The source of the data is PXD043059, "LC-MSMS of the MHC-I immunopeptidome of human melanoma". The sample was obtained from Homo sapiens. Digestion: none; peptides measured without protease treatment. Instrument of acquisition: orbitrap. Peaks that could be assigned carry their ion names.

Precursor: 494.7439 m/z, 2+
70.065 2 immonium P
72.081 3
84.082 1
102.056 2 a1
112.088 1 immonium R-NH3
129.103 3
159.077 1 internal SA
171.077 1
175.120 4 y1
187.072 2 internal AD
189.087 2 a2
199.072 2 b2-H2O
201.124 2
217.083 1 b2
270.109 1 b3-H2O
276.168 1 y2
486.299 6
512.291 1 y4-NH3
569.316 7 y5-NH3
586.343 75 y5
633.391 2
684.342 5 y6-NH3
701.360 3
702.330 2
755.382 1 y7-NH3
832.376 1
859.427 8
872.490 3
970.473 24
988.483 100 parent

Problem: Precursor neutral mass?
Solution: 987.473 Da, from (m/z − 1.00728) × 2.

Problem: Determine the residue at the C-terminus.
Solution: R, that is, arginine.

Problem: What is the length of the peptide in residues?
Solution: 9 residues in total.

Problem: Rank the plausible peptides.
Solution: ESADGPRTR
Reliability: 0.99